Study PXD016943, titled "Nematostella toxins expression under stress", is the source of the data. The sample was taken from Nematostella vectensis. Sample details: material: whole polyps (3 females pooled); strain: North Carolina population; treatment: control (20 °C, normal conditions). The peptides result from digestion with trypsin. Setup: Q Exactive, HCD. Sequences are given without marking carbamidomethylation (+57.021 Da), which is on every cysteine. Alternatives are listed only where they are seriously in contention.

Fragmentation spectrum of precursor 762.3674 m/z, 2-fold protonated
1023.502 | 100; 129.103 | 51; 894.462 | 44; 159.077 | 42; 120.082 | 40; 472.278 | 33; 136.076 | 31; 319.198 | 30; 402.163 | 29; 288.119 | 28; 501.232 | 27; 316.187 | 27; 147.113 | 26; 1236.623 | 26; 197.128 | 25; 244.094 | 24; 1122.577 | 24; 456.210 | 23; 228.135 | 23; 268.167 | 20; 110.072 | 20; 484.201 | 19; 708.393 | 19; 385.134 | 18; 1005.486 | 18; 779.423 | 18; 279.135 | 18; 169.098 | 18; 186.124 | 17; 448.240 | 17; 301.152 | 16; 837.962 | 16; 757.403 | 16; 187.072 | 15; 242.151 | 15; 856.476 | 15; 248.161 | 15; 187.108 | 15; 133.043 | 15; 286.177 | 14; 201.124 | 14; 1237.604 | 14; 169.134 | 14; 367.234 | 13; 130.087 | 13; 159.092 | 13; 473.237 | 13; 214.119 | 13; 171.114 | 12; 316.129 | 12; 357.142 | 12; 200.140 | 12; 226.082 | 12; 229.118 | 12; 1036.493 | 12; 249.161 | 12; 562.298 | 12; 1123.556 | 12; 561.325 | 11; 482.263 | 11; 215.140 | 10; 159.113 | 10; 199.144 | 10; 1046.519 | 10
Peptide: TGENVEDAFLETAK, 99%
Modified residues: none
Monoisotopic mass: 1522.7151 Da
Precursor error: +3.4 ppm
Share of listed intensity explained: 56%
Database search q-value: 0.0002
Protein's organism: Nematostella vectensis
Order not fixed by the main ion series: T1-G2, T12-A13
Interpreted peaks: 1023.502 [y(9)], 129.103 [y(1)-H2O], 894.462 [y(8)], 159.077 [b(2)], 120.082 [imm. F], 319.198 [y(3)], 402.163 [b(4)], 288.119 [b(3)], 501.232 [b(5)], 147.113 [y(1)], 1236.623 [y(11)], 244.094 [int. EN], 1122.577 [y(10)], 484.201 [b(5)-NH3], 708.393 [y(6)], 385.134 [b(4)-NH3], 1005.486 [y(9)-H2O], 779.423 [y(7)], 186.124 [int. NV-CO], 448.240 [y(4)], 187.072 [int. GE], 201.124 [y(2)-NH3], 130.087 [y(1)-NH3], 473.237 [a(5)], 214.119 [int. NV], 200.140 [y(2)-H2O], 226.082 [int. EN-H2O], 229.118 [int. VE], 561.325 [y(5)]